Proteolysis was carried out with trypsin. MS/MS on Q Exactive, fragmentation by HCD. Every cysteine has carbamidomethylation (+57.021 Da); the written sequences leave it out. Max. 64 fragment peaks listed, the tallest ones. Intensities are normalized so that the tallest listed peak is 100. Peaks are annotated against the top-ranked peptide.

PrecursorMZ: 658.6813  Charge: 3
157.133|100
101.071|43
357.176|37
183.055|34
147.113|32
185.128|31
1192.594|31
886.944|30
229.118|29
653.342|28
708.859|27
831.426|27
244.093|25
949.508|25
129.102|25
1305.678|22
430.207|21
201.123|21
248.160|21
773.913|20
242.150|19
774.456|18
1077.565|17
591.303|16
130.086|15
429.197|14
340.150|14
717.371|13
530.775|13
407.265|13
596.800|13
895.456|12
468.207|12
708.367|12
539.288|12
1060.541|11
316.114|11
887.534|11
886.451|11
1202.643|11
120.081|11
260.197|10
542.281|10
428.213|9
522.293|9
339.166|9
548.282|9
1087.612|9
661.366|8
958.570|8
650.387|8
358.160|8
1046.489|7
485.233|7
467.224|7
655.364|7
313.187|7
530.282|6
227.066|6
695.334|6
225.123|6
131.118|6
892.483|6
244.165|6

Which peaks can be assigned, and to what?
y1 +K: 147.113
y2 +I: 260.197
y3 +F: 407.265
y4 +D: 522.293
y5 +K: 650.387
y7 +NQ: 892.483
y8 +G: 949.508
y9 +Q: 1077.565
y9 2+: 539.288
y10 +D: 1192.594
y10 2+: 596.800
y11 +L: 1305.678
y11 2+: 653.342
y12 2+ +Q: 717.371
y13 2+ +L: 773.913
y14 2+ +D: 831.426
y15 2+ +Q: 895.456
b2 +AL: 185.128
b3 +Q: 313.187
b4 +D: 428.213
y1-H2O: 129.102
y1-NH3: 130.086
y9-NH3: 1060.541
y9-H2O 2+: 530.282
y9-NH3 2+: 530.775
y12-H2O 2+: 708.367
y12-NH3 2+: 708.859
y15-H2O 2+: 886.451
y15-NH3 2+: 886.944
a2: 157.133
internal-DL-CO: 201.123
internal-DL: 229.118
internal-LQ: 242.150
internal-QD: 244.093
internal-LQD: 357.176
internal-QDLQ: 485.233
imm. Q: 101.071
imm. F: 120.081

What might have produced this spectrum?
ALQDLQLDQGNQKDFIK
Assignment confidence: high